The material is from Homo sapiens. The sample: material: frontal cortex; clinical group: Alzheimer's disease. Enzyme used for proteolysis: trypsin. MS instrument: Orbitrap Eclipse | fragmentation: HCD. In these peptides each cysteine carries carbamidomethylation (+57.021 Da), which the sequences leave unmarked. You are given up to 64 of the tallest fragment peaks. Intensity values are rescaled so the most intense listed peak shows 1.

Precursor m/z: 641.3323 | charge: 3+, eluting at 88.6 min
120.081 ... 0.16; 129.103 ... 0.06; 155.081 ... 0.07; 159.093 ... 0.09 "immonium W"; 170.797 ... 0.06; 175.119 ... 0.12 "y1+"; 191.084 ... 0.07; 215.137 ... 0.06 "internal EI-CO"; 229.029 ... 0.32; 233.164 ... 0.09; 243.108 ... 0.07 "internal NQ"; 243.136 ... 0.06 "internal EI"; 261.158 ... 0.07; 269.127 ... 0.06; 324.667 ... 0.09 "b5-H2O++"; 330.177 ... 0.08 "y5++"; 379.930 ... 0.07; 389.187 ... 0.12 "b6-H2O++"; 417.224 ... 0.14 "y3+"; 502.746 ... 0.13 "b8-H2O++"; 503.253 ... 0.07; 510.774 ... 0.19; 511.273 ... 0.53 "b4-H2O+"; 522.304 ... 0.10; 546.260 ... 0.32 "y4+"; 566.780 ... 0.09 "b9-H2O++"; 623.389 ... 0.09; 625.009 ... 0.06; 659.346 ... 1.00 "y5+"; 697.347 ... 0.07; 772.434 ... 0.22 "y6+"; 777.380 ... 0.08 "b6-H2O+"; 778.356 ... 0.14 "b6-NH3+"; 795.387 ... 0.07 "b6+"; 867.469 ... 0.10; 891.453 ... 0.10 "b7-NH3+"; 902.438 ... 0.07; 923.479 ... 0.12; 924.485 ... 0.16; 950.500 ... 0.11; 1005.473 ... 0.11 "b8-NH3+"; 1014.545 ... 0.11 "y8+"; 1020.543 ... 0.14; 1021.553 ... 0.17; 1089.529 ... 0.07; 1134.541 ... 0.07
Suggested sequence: QTWIHEINQILENQR 0.99
Chemical formula: C84H132N26O26
Precursor error: -2.9 ppm
Bond coverage: 7 of 14
From protein: Triple functional domain protein (TRIO, O75962)
Position in protein: 2260-2274
Organism: Homo sapiens
Neutral mass: 1920.975 Da
Order taken from the database: Q1-E6, N8-Q9, N13-Q14